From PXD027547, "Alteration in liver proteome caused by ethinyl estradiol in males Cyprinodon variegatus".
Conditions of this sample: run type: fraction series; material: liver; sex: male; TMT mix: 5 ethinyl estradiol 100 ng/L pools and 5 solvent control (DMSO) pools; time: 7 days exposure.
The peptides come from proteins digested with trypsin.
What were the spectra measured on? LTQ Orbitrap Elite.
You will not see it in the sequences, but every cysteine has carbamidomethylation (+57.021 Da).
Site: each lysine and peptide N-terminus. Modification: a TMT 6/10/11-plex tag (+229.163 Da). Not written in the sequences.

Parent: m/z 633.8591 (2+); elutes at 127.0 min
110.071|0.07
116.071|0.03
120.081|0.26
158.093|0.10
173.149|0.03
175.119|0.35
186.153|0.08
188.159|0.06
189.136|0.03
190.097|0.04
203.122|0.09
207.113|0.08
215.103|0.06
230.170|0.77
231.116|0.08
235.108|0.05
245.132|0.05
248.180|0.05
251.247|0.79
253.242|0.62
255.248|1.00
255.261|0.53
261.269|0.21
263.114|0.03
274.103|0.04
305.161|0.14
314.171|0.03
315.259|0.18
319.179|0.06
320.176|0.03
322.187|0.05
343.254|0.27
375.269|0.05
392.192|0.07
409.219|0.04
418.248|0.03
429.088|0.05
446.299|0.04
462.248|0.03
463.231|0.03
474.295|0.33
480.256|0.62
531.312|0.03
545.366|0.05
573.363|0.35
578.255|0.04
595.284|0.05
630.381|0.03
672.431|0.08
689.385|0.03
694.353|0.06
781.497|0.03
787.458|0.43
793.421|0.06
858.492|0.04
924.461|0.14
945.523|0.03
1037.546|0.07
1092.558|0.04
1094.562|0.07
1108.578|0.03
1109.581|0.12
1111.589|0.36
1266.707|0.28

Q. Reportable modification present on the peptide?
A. Negative.

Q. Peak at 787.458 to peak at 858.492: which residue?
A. Peak-to-peak difference 71.034; matches alanine (A), residue mass 71.037.

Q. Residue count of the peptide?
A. 9 residues in total.

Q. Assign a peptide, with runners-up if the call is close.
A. LMVVDASFR [0.99]

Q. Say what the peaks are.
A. {"120.081": "F immonium", "158.093": "y1-NH3", "175.119": "y1", "230.170": "tag ion", "274.103": "int DAS", "305.161": "y2-NH3", "314.171": "int VVD", "315.259": "a1", "322.187": "y2", "343.254": "b1", "392.192": "y3-NH3", "409.219": "y3", "446.299": "a2", "462.248": "y4-H2O", "463.231": "y4-NH3", "474.295": "b2", "480.256": "y4", "545.366": "a3", "573.363": "b3", "578.255": "y5-NH3", "595.284": "y5", "672.431": "b4", "694.353": "y6", "787.458": "b5", "793.421": "y7", "858.492": "b6", "924.461": "y8", "945.523": "b7", "1266.707": "parent"}

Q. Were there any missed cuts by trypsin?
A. Zero missed sites.

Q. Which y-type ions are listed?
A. y1, y2, y3, y4, y5, y6, y7 and y8.

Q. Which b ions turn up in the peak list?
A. b1, b2, b3, b4, b5, b6 and b7.